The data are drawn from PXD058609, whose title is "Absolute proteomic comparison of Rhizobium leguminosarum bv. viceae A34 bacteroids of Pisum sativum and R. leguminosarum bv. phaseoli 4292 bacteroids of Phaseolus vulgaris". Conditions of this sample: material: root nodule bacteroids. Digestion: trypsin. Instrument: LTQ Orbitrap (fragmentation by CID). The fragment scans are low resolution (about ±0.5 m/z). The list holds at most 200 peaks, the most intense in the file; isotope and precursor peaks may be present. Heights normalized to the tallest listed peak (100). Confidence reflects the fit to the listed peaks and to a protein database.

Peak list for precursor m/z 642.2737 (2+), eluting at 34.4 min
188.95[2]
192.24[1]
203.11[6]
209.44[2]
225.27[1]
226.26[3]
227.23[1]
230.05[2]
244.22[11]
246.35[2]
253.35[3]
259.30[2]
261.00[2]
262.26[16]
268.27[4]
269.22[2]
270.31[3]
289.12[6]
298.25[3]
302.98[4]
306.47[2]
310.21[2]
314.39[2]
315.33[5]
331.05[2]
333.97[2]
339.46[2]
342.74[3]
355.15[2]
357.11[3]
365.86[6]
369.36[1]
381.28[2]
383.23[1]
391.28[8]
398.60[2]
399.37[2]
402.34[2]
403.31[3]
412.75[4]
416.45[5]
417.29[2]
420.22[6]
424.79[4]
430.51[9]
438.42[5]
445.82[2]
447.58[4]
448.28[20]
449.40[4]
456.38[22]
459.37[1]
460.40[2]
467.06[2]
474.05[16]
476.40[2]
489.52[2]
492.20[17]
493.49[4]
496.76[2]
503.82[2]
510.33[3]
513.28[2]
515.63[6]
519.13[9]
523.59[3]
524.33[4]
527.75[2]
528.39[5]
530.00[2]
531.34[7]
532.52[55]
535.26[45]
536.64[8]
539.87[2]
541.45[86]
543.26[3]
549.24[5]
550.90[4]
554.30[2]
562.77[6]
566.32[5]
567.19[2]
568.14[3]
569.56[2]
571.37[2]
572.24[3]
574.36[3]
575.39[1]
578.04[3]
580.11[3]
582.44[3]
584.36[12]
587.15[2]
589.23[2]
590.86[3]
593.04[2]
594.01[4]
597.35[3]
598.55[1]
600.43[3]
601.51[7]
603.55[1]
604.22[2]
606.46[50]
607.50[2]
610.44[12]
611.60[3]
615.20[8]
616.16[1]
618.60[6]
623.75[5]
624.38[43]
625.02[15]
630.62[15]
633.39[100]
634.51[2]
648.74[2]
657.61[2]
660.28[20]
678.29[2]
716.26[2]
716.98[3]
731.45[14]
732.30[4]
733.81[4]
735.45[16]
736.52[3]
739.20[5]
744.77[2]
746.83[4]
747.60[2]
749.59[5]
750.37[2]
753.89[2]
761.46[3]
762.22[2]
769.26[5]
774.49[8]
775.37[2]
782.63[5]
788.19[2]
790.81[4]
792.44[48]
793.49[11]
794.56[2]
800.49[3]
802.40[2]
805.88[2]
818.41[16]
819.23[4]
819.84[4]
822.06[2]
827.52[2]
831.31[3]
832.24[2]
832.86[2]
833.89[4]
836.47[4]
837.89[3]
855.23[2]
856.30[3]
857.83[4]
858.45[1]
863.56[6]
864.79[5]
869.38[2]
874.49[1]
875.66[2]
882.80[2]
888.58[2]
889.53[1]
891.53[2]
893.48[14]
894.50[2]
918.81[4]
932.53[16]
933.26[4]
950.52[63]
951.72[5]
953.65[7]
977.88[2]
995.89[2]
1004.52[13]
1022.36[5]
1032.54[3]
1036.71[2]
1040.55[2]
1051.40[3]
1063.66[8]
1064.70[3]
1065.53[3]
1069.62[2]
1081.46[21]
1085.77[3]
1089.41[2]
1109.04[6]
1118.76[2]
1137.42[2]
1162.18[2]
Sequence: AMMGTGEASGESR
Certainty: 99%
Mods: none; Elemental formula: C48H82N16O21S2; Error: +3.6 ppm; Matched intensity: 53%; Backbone bonds with an ion: 8 of 12; From protein: Cell division protein FtsZ (ftsZ, A0A7G6RK58); Position in protein: 226-238; Taxon: Rhizobium leguminosarum; Measured neutral mass: 1282.533 Da; Stretches of unproven order: A1-M2, G4-T5, G10-E11, S12-R13
Marked peaks: b2 203.11, y2-H2O 244.22, y2 262.26, y3 or b4 391.28, y4 448.28, y4 13C 449.40, b5 492.20, b6-H2O 531.34, y11-H2O++ 532.52, y5 535.26, y11++ 541.45, b6 549.24, y6 606.46, y6 13C 607.50, precursor-H2O++ 633.39, b7-H2O 660.28, b7 678.29, b8-H2O 731.45, b8-H2O 13C 732.30, y7 735.45, y7 13C 736.52, y8-H2O 774.49, y8 792.44, y8 13C 793.49, b9-H2O 818.41, b9-H2O 13C 819.23, b9 836.47, y9 or b10 893.48, y10-H2O 932.53, y10 950.52, b11-H2O 1004.52, y11 1081.46